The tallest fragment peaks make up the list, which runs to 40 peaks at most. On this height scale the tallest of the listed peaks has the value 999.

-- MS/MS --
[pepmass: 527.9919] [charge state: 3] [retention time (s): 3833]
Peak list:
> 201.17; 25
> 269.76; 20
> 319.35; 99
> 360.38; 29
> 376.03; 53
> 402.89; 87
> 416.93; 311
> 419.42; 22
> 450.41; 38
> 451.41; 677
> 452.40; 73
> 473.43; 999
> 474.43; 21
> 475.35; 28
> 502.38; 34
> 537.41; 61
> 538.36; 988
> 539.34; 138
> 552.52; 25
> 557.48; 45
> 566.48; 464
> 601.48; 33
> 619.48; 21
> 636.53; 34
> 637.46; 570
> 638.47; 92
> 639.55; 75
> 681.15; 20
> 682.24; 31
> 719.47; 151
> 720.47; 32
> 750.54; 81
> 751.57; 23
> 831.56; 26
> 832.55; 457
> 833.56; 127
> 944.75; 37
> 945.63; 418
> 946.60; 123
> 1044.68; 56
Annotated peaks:
y2^2+ 269.76
y3^2+ 319.35
b4^2+ 360.38
y4^2+ 376.03
b5^2+ 416.93
y1 451.41
y1 iso1 452.40
b6^2+ 473.43
b2 475.35
y2 538.36
y2 iso1 539.34
b8-H2O^2+ 557.48
b8^2+ 566.48
y3-H2O 619.48
y3 637.46
y3 iso1 638.47
b4 719.47
b4 iso1 720.47
y4 750.54
y4 iso1 751.57
b5 832.55
b5 iso1 833.56
b6 945.63
b6 iso1 946.60
b7 1044.68
Possible peptides:
#1 [iTRAQ8plex]-GIEDIIVSK[iTRAQ8plex] (99%)
Elemental formula: C57[13C]14H124N16[15N]2O21
Explained intensity: 91%
Cleavages seen: 6 of 8
Precursor neutral mass: 1580.954 Da
Residues the ladder does not order: G1-I2, E3-D4

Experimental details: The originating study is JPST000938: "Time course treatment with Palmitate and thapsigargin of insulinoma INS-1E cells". Sample species: Rattus rattus. Sample details: material: INS-1E insulinoma cells; strain: INS-1E. The proteins had been digested by trypsin. For these measurements the instrument was LTQ Orbitrap Velos and fragmentation was done by CID. Fragment tolerance: 0.5 m/z.